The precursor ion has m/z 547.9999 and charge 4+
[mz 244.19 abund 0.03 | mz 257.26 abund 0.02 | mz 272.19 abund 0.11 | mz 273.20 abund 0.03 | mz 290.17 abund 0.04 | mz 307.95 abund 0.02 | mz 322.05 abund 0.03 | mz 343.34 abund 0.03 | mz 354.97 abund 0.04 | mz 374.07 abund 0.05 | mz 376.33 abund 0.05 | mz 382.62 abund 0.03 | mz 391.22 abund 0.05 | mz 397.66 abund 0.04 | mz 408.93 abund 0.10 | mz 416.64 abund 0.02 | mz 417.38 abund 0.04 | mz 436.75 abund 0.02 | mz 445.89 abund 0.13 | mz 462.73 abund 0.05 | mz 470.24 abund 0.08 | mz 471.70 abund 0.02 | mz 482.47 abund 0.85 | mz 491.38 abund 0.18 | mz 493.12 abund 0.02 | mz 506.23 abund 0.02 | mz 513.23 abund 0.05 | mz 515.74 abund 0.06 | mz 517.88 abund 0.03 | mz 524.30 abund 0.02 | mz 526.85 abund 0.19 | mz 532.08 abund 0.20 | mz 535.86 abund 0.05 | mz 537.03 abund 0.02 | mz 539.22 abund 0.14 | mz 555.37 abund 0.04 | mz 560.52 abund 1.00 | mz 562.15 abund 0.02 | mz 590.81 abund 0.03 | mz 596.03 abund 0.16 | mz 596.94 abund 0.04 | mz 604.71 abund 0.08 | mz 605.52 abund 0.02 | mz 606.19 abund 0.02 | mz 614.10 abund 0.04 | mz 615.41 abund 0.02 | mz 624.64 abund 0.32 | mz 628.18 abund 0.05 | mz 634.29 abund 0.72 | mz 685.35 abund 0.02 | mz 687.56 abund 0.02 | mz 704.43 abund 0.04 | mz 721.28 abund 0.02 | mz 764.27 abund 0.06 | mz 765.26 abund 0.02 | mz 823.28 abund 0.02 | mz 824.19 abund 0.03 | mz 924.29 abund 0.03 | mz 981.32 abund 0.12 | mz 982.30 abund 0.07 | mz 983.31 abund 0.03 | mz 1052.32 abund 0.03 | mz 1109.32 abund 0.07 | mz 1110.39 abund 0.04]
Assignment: EC[+57.0215]PHEEC[+57.0215]GAGVFMATHK[+229.1629] [very high, 99%]
Calculated monoisotopic mass: 2187.9703 Da
Precursor error: +0.1 ppm
Explained intensity: 75%
Source protein: 40S ribosomal protein S27a (PAPYR_4558, A0ABQ8UM12)
Taxon: Paratrimastix pyriformis
Precursor neutral mass: 2187.970 Da
Order taken from the database: E1-C2, P3-E6, A14-T15
What each peak is: 376.33 [y1], 257.26 [y2²⁺], 343.34 [y4²⁺], 408.93 [y5²⁺], 482.47 [y6²⁺], 532.08 [y7²⁺], 560.52 [y8²⁺], 596.03 [y9²⁺], 624.64 [y10²⁺], 704.43 [y11²⁺], 470.24 [y11³⁺], 634.29 [y15³⁺], 290.17 [b2], 535.86 [b9²⁺], 272.19 [b2-H2O], 506.23 [b4-H2O], 764.27 [b6-H2O], 924.29 [b7-H2O], 981.32 [b8-H2O], 491.38 [b8-H2O²⁺], 1052.32 [b9-H2O], 526.85 [b9-H2O²⁺], 765.26 [b6-H2O 13C], 982.30 [b8-H2O 13C]

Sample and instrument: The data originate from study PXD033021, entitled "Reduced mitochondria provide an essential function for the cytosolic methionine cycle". The sample comes from Paratrimastix pyriformis. Conditions of this sample: material: cells; tmt channels: differential centrifugation subcellular fractions (LOPIT). Protease used: trypsin. The peptide ions were fragmented by CID; the mass spectrometer was Orbitrap Fusion. The fragment scans are low resolution (about ±0.5 m/z).